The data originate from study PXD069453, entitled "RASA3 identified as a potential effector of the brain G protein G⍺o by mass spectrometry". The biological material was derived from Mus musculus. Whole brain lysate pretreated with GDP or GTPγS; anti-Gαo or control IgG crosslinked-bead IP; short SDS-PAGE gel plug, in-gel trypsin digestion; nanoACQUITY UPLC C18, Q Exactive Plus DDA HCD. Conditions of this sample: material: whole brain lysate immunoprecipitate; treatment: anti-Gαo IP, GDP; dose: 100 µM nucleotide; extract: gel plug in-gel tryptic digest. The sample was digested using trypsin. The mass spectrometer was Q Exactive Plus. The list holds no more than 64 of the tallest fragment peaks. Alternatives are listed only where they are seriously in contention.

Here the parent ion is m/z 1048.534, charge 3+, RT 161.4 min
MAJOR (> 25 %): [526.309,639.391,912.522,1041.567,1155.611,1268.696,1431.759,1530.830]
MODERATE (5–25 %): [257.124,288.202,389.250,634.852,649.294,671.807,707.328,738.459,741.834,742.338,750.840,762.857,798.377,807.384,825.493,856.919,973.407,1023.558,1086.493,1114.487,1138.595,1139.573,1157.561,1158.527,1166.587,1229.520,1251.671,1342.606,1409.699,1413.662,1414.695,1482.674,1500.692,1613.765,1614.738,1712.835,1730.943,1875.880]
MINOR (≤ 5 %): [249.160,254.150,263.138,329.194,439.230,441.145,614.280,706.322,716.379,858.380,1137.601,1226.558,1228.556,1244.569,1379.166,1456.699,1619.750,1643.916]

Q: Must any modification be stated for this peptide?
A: Yep: carbamidomethylation on C6.

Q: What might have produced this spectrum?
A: ANAPSC(cam)DRLEDLASLVYLNESSVLHTLR
Confidence in the match: 99%
Alternative assignments: none

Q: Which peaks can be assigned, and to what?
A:
m/z 288.20: y2
m/z 389.25: y3
m/z 526.31: y4
m/z 639.39: y5
m/z 738.46: y6
m/z 825.49: y7
m/z 912.52: y8
m/z 1041.57: y9
m/z 1155.61: y10
m/z 1268.70: y11
m/z 634.85: y11^2+
m/z 1431.76: y12
m/z 716.38: y12^2+
m/z 1530.83: y13
m/z 1643.92: y14
m/z 1730.94: y15
m/z 257.12: b3
m/z 1114.49: b10
m/z 1229.52: b11
m/z 1342.61: b12
m/z 671.81: b12^2+
m/z 707.33: b13^2+
m/z 1500.69: b14
m/z 750.84: b14^2+
m/z 1613.77: b15
m/z 807.38: b15^2+
m/z 1712.84: b16
m/z 856.92: b16^2+
m/z 1875.88: b17
m/z 1023.56: y9-H2O
m/z 1137.60: y10-H2O
m/z 1138.60: y10-NH3
m/z 1251.67: y11-NH3
m/z 1482.67: b14-H2O
m/z 741.83: b14-H2O^2+
m/z 742.34: b14-NH3^2+
m/z 798.38: b15-H2O^2+
m/z 1086.49: a10
m/z 263.14: int(VY)

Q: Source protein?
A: Unconventional myosin-XVIIIa (Myo18a, Q9JMH9), residues 399 to 426.

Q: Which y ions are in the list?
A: y2, y3, y4, y5, y6, y7, y8, y9, y10, y11, y12, y13, y14 and y15.